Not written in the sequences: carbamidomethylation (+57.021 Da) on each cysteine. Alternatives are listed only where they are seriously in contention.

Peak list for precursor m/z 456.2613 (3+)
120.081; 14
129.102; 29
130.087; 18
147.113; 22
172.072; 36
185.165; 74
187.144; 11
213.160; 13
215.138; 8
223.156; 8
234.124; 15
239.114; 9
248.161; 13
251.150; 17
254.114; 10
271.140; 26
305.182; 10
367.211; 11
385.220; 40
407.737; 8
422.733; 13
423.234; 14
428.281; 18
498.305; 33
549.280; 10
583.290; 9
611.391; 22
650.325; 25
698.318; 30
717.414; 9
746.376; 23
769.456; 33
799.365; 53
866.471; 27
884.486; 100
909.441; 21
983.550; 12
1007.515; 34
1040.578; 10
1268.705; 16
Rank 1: LVNGVDGTIIHTK - 99%
PTMs: none; Chemical formula: C60H103N17O19; Precursor mass error: +0.3 ppm; Intensity explained: 63%; Backbone bonds with an ion: 10 of 12; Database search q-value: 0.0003; Protein: Dentin sialophosphoprotein (LOC113497177, A0A7E5VVM6); Observed mass: 1365.762 Da
What each peak is: 129.102 y1-H2O | 130.087 y1-NH3 | 147.113 y1 | 172.072 internal NG | 185.165 a2 | 187.144 internal TI-CO | 213.160 b2 | 215.138 internal TI | 223.156 internal IH-CO | 239.114 internal HT | 248.161 y2 | 251.150 internal IH | 271.140 internal VNG | 367.211 y3-H2O | 385.220 y3 | 498.305 y4 | 611.391 y5 | 769.456 y7 | 866.471 y8-H2O | 884.486 y8 | 983.550 y9 | 1040.578 y10

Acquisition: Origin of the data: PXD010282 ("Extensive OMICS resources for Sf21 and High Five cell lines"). Organisms in this study: Spodoptera frugiperda and Trichoplusia ni. The sample: strain: High Five; material: cells; extract: tryptic peptides, high pH reversed-phase prefractionated; method: MaxQuant Andromeda peak list, HCD FTMS. enzyme=trypsin. Charge deconvolution was applied to those fragments whose charge was readable.